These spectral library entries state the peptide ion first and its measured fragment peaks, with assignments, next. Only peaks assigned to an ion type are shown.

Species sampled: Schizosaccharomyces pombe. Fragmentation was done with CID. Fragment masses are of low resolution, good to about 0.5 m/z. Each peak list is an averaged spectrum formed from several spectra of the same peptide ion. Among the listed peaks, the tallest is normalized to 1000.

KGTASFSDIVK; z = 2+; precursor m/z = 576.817
359.4 [339](y3) 708.5 [321](y6) 776.5 [211](b8-H2O) 794.4 [824](b8) 795.5 [1000](y7) 866.6 [272](y8) 907.6 [643](b9) 908.4 [268](b9 iso1) 967.7 [300](y9) 1006.6 [802](b10)
1007.4 [384](b10 iso1) 1024.6 [904](y10) 1025.6 [652](y10 iso1)
Posterior probability: 0.99

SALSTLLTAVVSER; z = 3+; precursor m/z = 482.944
159.1 [110](b2) 245.6 [103](y4 2+) 272.2 [118](b3) 295.3 [155](y5 2+) 304.2 [372](y2) 381.2 [168](y7 2+) 391.2 [1000](y3) 392.4 [107](y3 iso1) 394.4 [116](b8 2+) 420.8 [871](b9-H2O 2+)
429.8 [341](b9 2+) 437.6 [101](y8 2+) 490.3 [664](y4) 491.3 [143](y4 iso1) 528.8 [802](b11 2+) 572.6 [547](b12 2+) 573.3 [137](b6) 588.5 [169](y11 2+) 589.3 [927](y5) 590.4 [162](y5 iso1)
645.1 [453](y12 2+) 660.5 [151](y6) 686.4 [168](b7) 761.4 [133](y7) 840.5 [233](b9-H2O) 858.4 [370](b9) 859.5 [107](b9 iso1)
Posterior probability: 0.99

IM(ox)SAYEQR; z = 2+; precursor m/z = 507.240
261.2 [166](b2) 303.2 [100](y2) 348.2 [32](b3) 401.2 [58](b4-H2O) 419.1 [40](b4) 432.2 [71](y3) 450.8 [80](y7 2+) 498.1 [801](precursor-H2O 2+) 595.2 [156](y4) 596.2 [34](y4 iso1)
666.3 [95](y5) 735.4 [70](y6-H2O) 753.3 [1000](y6) 754.4 [236](y6 iso1)
Posterior probability: 0.99